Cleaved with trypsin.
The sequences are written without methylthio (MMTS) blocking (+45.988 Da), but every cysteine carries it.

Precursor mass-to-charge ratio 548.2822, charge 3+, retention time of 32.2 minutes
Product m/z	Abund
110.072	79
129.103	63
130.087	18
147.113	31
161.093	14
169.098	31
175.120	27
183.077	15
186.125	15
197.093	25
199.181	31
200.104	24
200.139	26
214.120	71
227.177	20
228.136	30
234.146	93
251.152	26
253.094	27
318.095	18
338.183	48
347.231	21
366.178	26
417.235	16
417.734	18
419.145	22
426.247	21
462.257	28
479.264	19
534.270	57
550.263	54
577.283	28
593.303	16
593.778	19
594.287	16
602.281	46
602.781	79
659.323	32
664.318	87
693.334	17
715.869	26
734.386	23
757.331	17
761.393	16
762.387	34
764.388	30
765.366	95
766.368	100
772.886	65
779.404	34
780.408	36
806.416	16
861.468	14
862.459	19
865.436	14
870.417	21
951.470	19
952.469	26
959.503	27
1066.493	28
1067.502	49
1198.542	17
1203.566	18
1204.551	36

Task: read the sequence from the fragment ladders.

At charge 3+, a precursor m/z of 548.2822 gives a neutral mass of 1641.825 Da.

Take water plus a proton (19.018) as the start and read the y series from the C-terminus:
y1 147.113: +128.095 = K
y2 234.146: +87.033 = S
y3 347.231: +113.085 = L/I
y4 462.257: +115.026 = D
y5 577.283: +115.026 = D
y6 664.318: +87.035 = S
y7 765.366: +101.048 = T
y9 951.470: +186.104 = a gap consistent with S + V
y10 1066.493: +115.023 = D
y11 1203.566: +137.073 = H
End of the y ladder to MH+: 439.27 = an open gap

From a start of one proton (1.007), the b ions read from the N-terminal end:
b2 214.120: +213.113 = a gap consistent with G + R, or N + V
b(n) 779.404: +565.284 = an open gap

From b 214.120, y 1203.566 and the neutral mass: 226.15 = a mass that would fit L/I + L/I
From b 779.404, y 951.470 and the neutral mass: 87.03 = S
From b 779.404, y 765.366 and the neutral mass: 99.07 = V

Sequence with mass gaps: [213.113][226.15]HDSVTSDDLSK. Read L as L or I.

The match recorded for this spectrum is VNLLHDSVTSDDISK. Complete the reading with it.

213.113: VN, 213.111 by calculation
226.15: LL, 226.168 by calculation
Calculated mass 1641.821 Da; observed 1641.825 Da.

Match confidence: confident
Matched peaks: Imm-H (110.07), y1-H2O (129.10), y1-NH3 (130.09), y1 (147.11), a2 (186.13), b2-NH3 (197.09), b2 (214.12), y2 (234.15), internal SDD (318.10), b6-NH3(2+) (338.18), y3 (347.23), internal LHD (366.18), internal TSDD (419.15), y4 (462.26), internal LLHD (479.26), y5 (577.28), y11(2+) (602.28), y6 (664.32), b7-H2O (761.39), b7-NH3 (762.39), y7 (765.37), b7 (779.40), y9 (951.47), y10 (1066.49), y11 (1203.57)